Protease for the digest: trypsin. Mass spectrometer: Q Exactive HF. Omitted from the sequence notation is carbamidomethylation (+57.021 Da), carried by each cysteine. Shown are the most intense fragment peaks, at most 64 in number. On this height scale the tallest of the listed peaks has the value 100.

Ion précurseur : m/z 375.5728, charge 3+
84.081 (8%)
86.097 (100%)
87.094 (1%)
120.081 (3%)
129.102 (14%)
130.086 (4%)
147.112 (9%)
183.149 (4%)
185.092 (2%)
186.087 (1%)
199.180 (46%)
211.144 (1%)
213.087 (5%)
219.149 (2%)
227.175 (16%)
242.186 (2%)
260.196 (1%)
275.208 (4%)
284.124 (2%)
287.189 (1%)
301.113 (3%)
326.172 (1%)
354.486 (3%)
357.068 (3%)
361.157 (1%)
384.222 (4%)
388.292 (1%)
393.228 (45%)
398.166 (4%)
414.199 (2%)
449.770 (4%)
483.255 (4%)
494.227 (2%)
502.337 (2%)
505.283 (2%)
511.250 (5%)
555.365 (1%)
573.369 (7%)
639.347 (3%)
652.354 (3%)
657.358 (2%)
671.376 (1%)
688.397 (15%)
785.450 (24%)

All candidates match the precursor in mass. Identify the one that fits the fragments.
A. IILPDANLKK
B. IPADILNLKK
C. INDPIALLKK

Option A, IILPDANLKK.

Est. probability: 99%
Fragment annotation:
m/z 84.081: Imm-K-NH3
m/z 86.097: Imm-L/I
m/z 129.102: y1-H2O
m/z 130.086: y1-NH3
m/z 147.112: y1
m/z 183.149: int(LP-CO)
m/z 185.092: int(PD-CO)
m/z 186.087: int(AN)
m/z 199.180: a2
m/z 211.144: int(LP)
m/z 213.087: int(PD)
m/z 227.175: b2
m/z 242.186: int(LK)
m/z 275.208: y2
m/z 284.124: int(PDA)
m/z 287.189: y5^2+
m/z 301.113: int(DAN)
m/z 326.172: int(LPD)
m/z 384.222: y7-H2O^2+
m/z 388.292: y3
m/z 393.228: y7^2+
m/z 398.166: int(PDAN)
m/z 414.199: int(DANL)
m/z 449.770: y8^2+
m/z 502.337: y4
m/z 511.250: int(PDANL)
m/z 573.369: y5
m/z 639.347: int(PDANLK)
m/z 671.376: y6-NH3
m/z 688.397: y6
m/z 785.450: y7